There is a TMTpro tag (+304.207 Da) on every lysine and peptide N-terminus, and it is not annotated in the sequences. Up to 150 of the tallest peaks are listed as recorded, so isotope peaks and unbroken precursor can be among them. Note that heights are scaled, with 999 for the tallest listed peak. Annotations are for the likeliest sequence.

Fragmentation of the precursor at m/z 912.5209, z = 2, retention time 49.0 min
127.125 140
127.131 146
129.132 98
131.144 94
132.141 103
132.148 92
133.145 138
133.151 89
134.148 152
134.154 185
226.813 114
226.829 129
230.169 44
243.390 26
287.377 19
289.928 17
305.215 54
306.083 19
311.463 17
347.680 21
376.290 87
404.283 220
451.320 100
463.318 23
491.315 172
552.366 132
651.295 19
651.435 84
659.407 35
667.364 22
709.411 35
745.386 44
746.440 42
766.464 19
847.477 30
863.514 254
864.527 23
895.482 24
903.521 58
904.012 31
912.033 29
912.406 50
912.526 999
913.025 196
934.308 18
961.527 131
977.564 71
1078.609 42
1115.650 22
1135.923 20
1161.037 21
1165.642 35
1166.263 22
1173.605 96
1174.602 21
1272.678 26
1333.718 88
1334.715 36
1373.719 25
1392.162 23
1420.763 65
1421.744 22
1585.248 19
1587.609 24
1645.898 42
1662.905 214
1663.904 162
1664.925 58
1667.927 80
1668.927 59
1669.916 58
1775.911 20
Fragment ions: tag reporter = 127.125; tag reporter = 127.131; tag reporter = 129.132; tag reporter = 131.144; tag reporter = 132.141; tag reporter = 132.148; tag reporter = 133.145; tag reporter = 133.151; tag reporter = 134.148; tag reporter = 134.154; cleaved tag = 305.215; a1 = 376.290; b1 = 404.283; y1 = 451.320; a2 = 463.318; b2 = 491.315; y2 = 552.366; y3 = 651.435; b4 = 659.407; y10^2+ = 667.364; b5 = 746.440; y4 = 766.464; b6 = 847.477; y5 = 863.514; precursor-H2O^2+ = 903.521; precursor^2+ = 912.526; precursor^2+ iso1 = 913.025; b7 = 961.527; y6 = 977.564; y7 = 1078.609; y8 = 1165.642; b9 = 1173.605; b9 iso1 = 1174.602; b10 = 1272.678; y10 = 1333.718; y10 iso1 = 1334.715; b11 = 1373.719; y11 = 1420.763
Match: VSPASTNPDVTK, almost certain, 99%
Formula: C67[13C]14H136N16[15N]4O26; Calculated mass: 1823.0286 Da; Mass error: -0.7 ppm; Cleavage: one end was not made by the enzyme; Residues the ladder does not order: P3-A4

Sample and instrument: The digest was prepared with trypsin. Spectra were acquired on Orbitrap Fusion Lumos.